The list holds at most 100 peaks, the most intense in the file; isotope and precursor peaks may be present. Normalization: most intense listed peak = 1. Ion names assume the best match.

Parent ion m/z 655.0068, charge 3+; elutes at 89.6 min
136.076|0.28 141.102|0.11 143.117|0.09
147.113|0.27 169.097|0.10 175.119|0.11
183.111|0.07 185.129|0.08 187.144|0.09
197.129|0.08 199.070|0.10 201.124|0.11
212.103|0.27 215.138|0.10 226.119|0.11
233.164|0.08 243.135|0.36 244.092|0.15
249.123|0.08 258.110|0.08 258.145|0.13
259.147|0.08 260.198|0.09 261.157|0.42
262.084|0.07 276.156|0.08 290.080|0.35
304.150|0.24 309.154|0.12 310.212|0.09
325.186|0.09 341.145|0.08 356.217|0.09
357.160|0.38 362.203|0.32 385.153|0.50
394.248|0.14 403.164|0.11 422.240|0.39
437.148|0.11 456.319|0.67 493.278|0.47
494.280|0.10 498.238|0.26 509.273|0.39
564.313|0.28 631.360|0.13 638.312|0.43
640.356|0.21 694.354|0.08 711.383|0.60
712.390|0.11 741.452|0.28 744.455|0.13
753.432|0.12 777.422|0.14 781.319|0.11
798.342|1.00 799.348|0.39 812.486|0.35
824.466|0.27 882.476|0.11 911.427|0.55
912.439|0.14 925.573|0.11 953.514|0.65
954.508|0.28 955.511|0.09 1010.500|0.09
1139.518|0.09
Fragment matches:
| m/z | ion |
|---|---|
| 798.342 | y6 |
| 953.514 | b9 |
| 711.383 | b7 |
| 911.427 | y7 |
| 385.153 | internal LC[Carbamidomethyl]E-H2O |
| 493.278 | b5 |
| 638.312 | y5 |
| 261.157 | y2 |
| 509.273 | y4 |
| 799.348 | y6 13C |
| 422.240 | internal PPNI |
| 243.135 | internal LE |
| 290.080 | internal C[Carbamidomethyl]E |
| 362.203 | y3 |
| 564.313 | b6 |
| 147.113 | y1 |
| 212.103 | internal PN |
| 824.466 | b8 |
| 309.154 | internal PPN |
| 403.164 | internal LC[Carbamidomethyl]E |
| 437.148 | internal C[Carbamidomethyl]EF |
| 141.102 | a2 |
| 781.319 | y6-NH3 |
| 712.390 | b7 13C |
| 169.097 | b2 |
| 494.280 | b5 13C |
| 215.138 | internal LE-CO |
| 325.186 | internal PNI |
| 1010.500 | y8 |
| 185.129 | internal IA |
| 694.354 | b7-NH3 |
| 249.123 | internal FT |
| 262.084 | internal C[Carbamidomethyl]E-CO |
Proposed sequence: APPNIAFLEVLC[Carbamidomethyl]EFTNK
Conf.: 0.99
Chemical formula: C90H139N21O26S
Calculated monoisotopic mass: 1961.9921 Da
Intensity explained: 62%
Backbone bonds with an ion: 13 of 16
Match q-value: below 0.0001
Protein match: Cohesin subunit SCC3/SA HEAT-repeats domain-containing protein (DPMN_133208, A0A9D4FY10)
Residues: 559-575
Precursor neutral mass: 1961.999 Da
Order not shown by the fragments: A1-P2, P3-I5

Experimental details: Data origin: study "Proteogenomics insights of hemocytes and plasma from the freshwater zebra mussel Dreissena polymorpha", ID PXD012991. The sample was taken from Dreissena polymorpha. Proteolysis: trypsin. Spectra were acquired on Q Exactive.